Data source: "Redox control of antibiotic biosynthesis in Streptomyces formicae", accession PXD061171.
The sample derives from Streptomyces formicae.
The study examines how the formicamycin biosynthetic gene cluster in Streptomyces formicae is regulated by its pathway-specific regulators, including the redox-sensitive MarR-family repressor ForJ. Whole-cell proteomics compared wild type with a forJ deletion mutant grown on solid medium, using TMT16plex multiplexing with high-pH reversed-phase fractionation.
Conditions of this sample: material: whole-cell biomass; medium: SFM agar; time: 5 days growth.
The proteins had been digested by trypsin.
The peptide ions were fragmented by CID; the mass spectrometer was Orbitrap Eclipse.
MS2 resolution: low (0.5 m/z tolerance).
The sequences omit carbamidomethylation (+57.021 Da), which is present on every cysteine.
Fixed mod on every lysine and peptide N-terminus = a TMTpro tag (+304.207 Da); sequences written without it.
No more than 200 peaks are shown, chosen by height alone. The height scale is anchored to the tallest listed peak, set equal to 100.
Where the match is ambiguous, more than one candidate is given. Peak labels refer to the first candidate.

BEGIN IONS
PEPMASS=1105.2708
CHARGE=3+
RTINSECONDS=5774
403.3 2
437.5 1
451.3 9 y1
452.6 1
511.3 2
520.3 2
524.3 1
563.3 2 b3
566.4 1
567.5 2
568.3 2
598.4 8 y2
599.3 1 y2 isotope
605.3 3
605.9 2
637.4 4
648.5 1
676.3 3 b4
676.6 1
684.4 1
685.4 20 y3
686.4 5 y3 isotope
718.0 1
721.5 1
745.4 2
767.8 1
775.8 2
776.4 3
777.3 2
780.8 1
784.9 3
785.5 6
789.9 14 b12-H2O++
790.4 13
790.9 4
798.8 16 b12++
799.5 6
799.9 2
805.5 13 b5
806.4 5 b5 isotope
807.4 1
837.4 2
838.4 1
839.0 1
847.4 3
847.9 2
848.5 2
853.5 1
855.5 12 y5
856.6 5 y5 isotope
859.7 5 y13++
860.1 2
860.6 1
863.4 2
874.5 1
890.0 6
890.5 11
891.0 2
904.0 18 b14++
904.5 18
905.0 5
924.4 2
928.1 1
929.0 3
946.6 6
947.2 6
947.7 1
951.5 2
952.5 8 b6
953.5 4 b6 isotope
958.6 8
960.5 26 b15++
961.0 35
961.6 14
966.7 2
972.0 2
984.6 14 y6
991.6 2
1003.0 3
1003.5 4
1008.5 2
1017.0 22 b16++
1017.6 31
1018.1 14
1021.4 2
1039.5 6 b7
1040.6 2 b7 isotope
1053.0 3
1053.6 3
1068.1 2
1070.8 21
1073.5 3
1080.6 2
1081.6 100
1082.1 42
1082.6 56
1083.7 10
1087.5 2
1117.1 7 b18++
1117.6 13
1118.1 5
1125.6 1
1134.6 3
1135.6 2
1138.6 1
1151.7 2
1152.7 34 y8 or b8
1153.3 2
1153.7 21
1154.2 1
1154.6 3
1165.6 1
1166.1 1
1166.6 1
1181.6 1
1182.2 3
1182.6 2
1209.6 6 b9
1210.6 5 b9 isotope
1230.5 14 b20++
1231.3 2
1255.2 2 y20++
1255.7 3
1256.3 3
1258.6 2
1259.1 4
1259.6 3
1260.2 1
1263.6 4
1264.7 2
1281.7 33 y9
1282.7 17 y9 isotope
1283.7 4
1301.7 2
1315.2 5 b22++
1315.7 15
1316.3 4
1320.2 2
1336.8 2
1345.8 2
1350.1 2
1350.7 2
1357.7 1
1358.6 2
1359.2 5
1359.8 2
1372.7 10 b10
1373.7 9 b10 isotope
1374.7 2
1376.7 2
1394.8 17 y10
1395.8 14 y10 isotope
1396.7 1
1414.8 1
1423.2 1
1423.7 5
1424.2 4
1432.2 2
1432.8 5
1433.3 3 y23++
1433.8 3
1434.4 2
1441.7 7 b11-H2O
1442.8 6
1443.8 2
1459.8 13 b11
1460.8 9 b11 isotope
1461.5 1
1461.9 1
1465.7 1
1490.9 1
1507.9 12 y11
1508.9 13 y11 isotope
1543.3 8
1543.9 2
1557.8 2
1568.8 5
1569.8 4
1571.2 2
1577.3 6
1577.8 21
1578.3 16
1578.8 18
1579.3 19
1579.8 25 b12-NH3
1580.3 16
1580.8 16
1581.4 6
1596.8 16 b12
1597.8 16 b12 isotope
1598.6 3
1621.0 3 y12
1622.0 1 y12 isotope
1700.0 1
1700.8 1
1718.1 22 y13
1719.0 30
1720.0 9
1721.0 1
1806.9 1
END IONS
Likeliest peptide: GSNLEFSLGYSHPILIEAPEGISFK, very strong
Modified residues: only the fixed ones; Chemical formula: C141[13C]14H239N31[15N]4O44; Matched intensity: 38%; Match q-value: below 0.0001; Protein match: Large ribosomal subunit protein uL6 (rplF, A0A291QE32); Protein positions: 101-125; Organism: Streptomyces formicae; Observed mass: 3312.791 Da